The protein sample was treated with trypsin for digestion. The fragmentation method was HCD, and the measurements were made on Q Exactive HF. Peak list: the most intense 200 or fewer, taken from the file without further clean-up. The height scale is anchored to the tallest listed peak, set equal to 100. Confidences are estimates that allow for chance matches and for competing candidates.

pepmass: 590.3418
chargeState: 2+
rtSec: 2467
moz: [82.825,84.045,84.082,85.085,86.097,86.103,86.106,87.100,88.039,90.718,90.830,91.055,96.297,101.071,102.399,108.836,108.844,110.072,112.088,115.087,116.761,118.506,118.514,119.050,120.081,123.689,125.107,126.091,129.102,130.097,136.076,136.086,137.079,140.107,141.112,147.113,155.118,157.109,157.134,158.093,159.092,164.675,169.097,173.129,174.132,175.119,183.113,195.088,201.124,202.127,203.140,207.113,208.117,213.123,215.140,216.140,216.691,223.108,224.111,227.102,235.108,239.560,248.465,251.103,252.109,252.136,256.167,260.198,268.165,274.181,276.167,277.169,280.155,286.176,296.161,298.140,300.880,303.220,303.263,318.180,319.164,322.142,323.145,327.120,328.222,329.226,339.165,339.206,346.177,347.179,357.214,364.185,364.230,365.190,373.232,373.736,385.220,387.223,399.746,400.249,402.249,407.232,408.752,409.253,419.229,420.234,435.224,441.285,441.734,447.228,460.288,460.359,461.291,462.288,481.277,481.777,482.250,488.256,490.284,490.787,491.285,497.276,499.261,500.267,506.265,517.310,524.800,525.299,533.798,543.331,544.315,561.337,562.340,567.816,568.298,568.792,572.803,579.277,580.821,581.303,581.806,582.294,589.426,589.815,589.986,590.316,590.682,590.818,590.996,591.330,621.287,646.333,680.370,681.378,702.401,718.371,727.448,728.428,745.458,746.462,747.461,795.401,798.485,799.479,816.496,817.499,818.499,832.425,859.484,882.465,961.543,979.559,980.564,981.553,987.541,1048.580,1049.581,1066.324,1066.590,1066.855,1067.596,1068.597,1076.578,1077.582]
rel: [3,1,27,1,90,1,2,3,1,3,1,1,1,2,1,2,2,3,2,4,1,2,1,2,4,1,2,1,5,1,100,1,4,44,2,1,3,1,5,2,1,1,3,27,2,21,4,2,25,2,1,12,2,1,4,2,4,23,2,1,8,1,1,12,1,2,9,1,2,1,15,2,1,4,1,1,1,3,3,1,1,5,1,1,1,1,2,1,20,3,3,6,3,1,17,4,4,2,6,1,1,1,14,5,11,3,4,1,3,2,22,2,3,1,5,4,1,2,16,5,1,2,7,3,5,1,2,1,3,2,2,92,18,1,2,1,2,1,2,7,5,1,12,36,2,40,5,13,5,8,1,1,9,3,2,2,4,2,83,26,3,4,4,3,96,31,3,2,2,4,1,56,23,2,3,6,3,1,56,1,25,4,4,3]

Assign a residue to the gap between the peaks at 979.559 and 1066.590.
Spacing 87.031 -> serine (S), residue mass 87.032.

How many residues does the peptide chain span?
It contains 9 residues.

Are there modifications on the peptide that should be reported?
Yes, modified as follows: propionylation on K5 and propionylation on K7.

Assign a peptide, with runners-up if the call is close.
ISYAK[Propionyl]TK[Propionyl]TR
Match confidence: 0.90

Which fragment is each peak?
86.097 Imm-L/I, 87.100 Imm-L/I M+1, 112.088 Imm-R-NH3, 136.076 Imm-Y, 137.079 Imm-Y M+1, 157.109 y1-H2O, 158.093 y1-NH3, 173.129 a2, 174.132 a2 M+1, 175.119 y1, 183.113 b2-H2O, 201.124 b2, 202.127 b2 M+1, 207.113 int YA-CO, 208.117 int YA-CO M+1, 223.108 int SY-CO, 224.111 int SY-CO M+1, 235.108 int YA, 251.103 int SY, 252.109 int SY M+1, 256.167 int AK[Propionyl], 268.165 int K[Propionyl]T-H2O, 276.167 y2, 277.169 y2 M+1, 286.176 int K[Propionyl]T, 322.142 int SYA, 323.145 int SYA M+1, 339.206 int AK[Propionyl]T-H2O, 346.177 b3-H2O, 347.179 b3-H2O M+1, 357.214 int AK[Propionyl]T, 364.185 b3, 364.230 y5-H2O 2+, 365.190 b3 M+1, 373.232 y5 2+, 373.736 y5 2+ M+1, 387.223 int TK[Propionyl]T, 399.746 y6-H2O 2+, 400.249 y6-H2O 2+ M+1, 407.232 a4, 408.752 y6 2+, 409.253 y6 2+ M+1, 419.229 int YAK[Propionyl], 420.234 int YAK[Propionyl] M+1, 435.224 b4, 460.288 y3, 461.291 y3 M+1, 481.277 y7-H2O 2+, 481.777 y7-H2O 2+ M+1, 490.284 y7 2+, 490.787 y7 2+ M+1, 491.285 y7 2+ M+2, 506.265 int SYAK[Propionyl], 533.798 y8 2+, 543.331 y4-H2O, 544.315 y4-NH3, 561.337 y4, 562.340 y4 M+1, 727.448 y5-H2O, 728.428 y5-NH3, 745.458 y5, 746.462 y5 M+1, 747.461 y5 M+2, 798.485 y6-H2O, 816.496 y6, 817.499 y6 M+1, 818.499 y6 M+2, 961.543 y7-H2O, 979.559 y7, 980.564 y7 M+1, 1048.580 y8-H2O, 1049.581 y8-H2O M+1, 1066.590 y8, 1067.596 y8 M+1, 1068.597 y8 M+2

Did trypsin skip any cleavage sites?
There are none.

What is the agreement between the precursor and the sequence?
Theoretical m/z = 590.3402, thus error = +2.6 ppm.

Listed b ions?
b2, b3 and b4.